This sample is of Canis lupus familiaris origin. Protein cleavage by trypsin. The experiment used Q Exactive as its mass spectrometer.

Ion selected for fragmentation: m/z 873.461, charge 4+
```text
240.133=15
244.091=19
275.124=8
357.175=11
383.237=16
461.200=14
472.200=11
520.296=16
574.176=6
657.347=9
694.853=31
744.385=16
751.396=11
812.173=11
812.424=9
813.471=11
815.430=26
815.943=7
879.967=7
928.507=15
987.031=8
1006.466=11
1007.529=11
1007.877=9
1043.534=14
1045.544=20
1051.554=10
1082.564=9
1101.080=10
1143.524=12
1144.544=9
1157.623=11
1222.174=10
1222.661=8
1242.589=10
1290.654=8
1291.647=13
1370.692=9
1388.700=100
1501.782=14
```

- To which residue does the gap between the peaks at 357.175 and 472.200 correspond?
  The gap amounts to 115.025; the matching residue is aspartate (D) at residue mass 115.027.

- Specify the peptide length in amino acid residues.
  It contains 30 residues.

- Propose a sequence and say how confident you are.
  DIQDYDSIVKLVETLEKLPTFDLASHHHVK (0.99)

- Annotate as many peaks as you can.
  383.237,y3
520.296,y4
657.347,y5
744.385,y6
815.430,y7
928.507,y8
1043.534,y9
1291.647,y11
1388.700,y12
694.853,y12^2+
1501.782,y13
751.396,y13^2+
879.967,y15^2+
987.031,y17^2+
1051.554,y18^2+
1101.080,y19^2+
1157.623,y20^2+
1045.544,y27^3+
357.175,b3
472.200,b4
1290.654,b11
1370.692,y12-H2O
244.091,int. QD
275.124,int. HH
461.200,int. PTFD

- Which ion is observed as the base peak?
  m/z 1388.700 represents y12, namely the last 12 residues (PTFDLASHHHVK), charge 1+.

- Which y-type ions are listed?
  y3, y4, y5, y6, y7, y8, y9, y11, y12, y13, y15, y17, y18, y19, y20 and y27.